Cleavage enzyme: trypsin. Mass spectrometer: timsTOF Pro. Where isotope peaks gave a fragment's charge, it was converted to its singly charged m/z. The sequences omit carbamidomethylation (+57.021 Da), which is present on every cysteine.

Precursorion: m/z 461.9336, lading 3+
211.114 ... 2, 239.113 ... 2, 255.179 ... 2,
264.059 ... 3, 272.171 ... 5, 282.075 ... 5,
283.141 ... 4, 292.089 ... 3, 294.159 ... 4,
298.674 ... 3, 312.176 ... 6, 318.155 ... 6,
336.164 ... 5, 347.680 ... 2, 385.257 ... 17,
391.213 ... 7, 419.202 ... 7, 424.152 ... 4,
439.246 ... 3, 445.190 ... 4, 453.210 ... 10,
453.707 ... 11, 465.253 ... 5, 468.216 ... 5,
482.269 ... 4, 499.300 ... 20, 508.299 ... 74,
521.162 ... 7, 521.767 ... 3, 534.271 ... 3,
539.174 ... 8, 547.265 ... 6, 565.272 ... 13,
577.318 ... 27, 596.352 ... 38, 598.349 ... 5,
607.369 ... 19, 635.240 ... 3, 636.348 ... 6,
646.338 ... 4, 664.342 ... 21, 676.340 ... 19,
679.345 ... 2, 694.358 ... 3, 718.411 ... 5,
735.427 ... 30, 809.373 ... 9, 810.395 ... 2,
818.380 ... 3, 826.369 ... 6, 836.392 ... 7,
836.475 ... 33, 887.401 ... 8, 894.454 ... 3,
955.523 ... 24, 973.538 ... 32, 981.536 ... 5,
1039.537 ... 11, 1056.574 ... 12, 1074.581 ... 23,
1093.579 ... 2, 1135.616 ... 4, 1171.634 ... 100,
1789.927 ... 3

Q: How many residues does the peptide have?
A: Residues: 12.

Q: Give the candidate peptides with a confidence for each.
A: LVPTHTQVPVHR
Est. probability: 0.99

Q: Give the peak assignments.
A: {"312.176": "y2", "508.299": "y4", "607.369": "y5", "735.427": "y6", "836.475": "y7", "1074.581": "y9", "1171.634": "y10", "1056.574": "y9-H2O", "577.318": "y10-H2O^2", "239.113": "internal TH", "565.272": "internal PTHTQ", "664.342": "internal PTHTQV"}

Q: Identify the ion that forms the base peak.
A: That peak, m/z 1171.634, is y10: the last 10 residues (PTHTQVPVHR), charge 1+.

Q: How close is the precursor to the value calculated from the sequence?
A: m/z calculated: 461.9334. Resulting error: +0.5 ppm.